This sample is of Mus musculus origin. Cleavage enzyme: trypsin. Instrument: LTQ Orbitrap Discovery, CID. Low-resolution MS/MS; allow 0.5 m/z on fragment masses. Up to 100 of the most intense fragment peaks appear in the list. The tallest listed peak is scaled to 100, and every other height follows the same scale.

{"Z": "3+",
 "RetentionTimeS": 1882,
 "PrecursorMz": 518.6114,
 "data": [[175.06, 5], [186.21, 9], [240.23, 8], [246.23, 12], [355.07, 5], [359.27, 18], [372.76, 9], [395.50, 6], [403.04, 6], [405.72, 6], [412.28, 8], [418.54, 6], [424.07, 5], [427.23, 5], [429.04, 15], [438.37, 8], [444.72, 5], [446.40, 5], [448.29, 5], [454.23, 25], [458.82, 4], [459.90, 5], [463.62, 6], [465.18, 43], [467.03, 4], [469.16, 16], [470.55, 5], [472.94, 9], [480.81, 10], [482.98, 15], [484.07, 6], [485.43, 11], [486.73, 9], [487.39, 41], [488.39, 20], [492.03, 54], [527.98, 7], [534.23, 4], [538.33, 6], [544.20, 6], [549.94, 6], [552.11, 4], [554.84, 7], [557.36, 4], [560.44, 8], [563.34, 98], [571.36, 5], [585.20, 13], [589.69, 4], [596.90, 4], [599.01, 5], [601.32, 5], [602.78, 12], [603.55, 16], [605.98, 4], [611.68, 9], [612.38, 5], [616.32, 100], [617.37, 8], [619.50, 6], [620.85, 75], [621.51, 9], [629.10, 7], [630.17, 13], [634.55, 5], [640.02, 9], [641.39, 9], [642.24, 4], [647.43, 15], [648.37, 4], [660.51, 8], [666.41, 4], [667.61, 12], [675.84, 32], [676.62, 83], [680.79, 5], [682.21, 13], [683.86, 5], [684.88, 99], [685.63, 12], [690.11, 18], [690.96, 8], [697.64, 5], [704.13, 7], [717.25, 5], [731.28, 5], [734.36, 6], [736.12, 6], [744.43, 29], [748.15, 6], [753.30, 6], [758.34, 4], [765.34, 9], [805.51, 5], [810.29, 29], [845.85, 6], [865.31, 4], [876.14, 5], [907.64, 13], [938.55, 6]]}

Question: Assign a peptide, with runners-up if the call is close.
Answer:
1. [Carbamidomethyl]-KQDAFYKEQLAR	fairly confident, 85%
2. K[Carbamidomethyl]QDAFYKEQLAR	doubtful, 5%

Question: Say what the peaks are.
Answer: y1 175.06, b1 186.21, y2 246.23, y3 359.27, y6 2+ 372.76, b3 429.04, y7 2+ 454.23, y4 487.39, y9 2+ 563.34, y5 616.32, y5 iso1 617.37, y10 2+ 620.85, b5 647.43, b5 iso1 648.37, y11 2+ 684.88, y6 744.43, b6 810.29, y7 907.64, b7 938.55

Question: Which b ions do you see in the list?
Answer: b1, b3, b5, b6 and b7.

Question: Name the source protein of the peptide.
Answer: MICOS complex subunit Mic19 (Chchd3, Q9CRB9), residues 136 to 147.

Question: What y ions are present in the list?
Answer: y1, y2, y3, y4, y5, y6, y7, y9, y10 and y11.